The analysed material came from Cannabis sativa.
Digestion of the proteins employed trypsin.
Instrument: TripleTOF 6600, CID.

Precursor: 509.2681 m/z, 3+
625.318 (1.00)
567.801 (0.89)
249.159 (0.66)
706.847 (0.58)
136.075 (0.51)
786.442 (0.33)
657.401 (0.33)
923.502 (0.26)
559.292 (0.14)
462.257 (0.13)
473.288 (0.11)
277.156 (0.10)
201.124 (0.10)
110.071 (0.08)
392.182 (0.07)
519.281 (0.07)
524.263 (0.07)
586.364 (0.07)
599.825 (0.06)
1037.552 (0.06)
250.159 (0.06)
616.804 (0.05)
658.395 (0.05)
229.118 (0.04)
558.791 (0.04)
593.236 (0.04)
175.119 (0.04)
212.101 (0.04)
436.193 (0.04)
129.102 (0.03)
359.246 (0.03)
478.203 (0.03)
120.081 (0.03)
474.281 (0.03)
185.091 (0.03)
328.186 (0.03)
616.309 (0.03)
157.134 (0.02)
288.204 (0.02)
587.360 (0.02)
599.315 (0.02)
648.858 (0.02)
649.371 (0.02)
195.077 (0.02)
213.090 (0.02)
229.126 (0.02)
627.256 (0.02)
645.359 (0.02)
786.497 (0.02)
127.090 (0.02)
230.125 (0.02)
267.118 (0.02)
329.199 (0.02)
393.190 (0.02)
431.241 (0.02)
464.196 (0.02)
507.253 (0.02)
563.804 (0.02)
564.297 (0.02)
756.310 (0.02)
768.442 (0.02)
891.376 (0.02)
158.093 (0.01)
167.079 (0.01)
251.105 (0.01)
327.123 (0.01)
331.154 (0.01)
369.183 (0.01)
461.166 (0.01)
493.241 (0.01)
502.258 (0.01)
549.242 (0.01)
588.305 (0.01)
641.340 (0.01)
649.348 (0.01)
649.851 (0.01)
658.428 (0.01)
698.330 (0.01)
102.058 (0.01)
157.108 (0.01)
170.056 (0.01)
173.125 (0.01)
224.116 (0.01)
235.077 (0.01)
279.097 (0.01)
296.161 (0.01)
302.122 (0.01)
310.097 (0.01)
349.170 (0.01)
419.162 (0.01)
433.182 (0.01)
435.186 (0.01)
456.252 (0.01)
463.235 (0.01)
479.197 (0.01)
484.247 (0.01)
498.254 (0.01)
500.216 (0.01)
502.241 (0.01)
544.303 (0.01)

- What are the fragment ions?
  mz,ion
175.119,y1 +R
288.204,y2 +L
359.246,y3 +A
473.288,y4 +N
586.364,y5 +L
657.401,y6 +A
786.442,y7 +E
923.502,y8 +H
462.257,y8^2+
1037.552,y9 +N
519.281,y9^2+
567.801,y10^2+ +P
625.318,y11^2+ +D
706.847,y12^2+ +Y
277.156,b2 +LY
392.182,b3 +D
435.186,b7^2+
157.108,y1-H2O
158.093,y1-NH3
456.252,y4-NH3
768.442,y7-H2O
558.791,y10-H2O^2+
559.292,y10-NH3^2+
616.309,y11-H2O^2+
616.804,y11-NH3^2+
698.330,y12-NH3^2+
249.159,a2
212.101,internal-PN
279.097,internal-YD
478.203,internal-PNHE
549.242,internal-PNHEA
110.071,imm. H
136.075,imm. Y

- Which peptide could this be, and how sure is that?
  LYDPNHEALNALR [confident]

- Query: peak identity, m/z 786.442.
  It is y7 at m/z 786.442: the last 7 residues (EALNALR), charge 1+.

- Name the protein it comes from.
  glucan endo-1,3-beta-D-glucosidase (LOC115723486, A0AB40EB13), residues 57 to 69; number of other genes with the same peptide: 1.